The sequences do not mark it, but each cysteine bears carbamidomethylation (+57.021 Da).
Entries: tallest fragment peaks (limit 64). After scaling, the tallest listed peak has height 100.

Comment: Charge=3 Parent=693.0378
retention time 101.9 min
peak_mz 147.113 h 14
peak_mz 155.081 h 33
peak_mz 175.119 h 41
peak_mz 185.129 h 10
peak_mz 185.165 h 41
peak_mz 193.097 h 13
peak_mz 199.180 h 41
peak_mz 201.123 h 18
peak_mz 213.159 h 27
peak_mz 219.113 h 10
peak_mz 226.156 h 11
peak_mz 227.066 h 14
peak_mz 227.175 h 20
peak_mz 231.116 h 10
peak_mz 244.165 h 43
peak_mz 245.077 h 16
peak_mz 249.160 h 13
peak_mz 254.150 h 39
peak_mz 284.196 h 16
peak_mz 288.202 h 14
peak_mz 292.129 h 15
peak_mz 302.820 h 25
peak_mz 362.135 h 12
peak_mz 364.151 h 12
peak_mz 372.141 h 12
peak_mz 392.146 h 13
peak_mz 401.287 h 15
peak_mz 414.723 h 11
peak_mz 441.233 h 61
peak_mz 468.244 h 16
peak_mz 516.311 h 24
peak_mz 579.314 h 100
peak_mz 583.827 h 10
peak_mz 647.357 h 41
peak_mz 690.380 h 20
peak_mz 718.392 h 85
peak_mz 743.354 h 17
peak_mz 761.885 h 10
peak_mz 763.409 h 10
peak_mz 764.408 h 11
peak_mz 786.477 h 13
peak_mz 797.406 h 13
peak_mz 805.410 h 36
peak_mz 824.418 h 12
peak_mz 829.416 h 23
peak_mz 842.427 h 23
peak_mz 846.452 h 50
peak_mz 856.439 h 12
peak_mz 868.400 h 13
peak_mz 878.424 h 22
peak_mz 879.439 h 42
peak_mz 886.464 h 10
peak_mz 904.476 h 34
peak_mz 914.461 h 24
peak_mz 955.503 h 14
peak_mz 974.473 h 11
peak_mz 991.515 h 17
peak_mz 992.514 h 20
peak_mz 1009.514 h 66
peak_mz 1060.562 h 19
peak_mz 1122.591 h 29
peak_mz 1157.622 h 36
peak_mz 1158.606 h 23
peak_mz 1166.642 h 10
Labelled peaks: y1 = 175.119 | a2 = 185.165 | b2 = 213.159 | b3 = 284.196 | y2 = 288.202 | y3 = 401.287 | y7-H2O++ = 414.723 | y4 = 516.311 | y5 = 647.357 | y6 = 718.392 | b8-H2O = 824.418 | y7-NH3 = 829.416 | b8 = 842.427 | y7 = 846.452 | b9 = 955.503 | y8-H2O = 991.515 | y8-H2O iso1 = 992.514 | y8 = 1009.514 | y9 = 1122.591
Best match: VIAVDQSEILYQAMDIIR - 0.99
Mass error: -0.5 ppm; Share of listed intensity explained: 37%; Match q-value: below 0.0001; Protein match: Protein arginine N-methyltransferase 3 (Prmt3, Q922H1); Order not fixed by the main ion series: V1-I2, V4-E8
Apparently also in the isolation window: IIPGVVDGEFLPK (2+), giving y1 = 147.113 | b2 = 227.175 | y2 = 244.165 | y6 = 690.380 | y7 = 805.410 | y8 = 904.476 | y10 = 1060.562 | y11 = 1157.622

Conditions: The sample was prepared from Mus musculus. The sample: strain: C57BL/6; material: jejunum enterocytes. Proteins were cut into peptides with trypsin. Fragmentation method: HCD.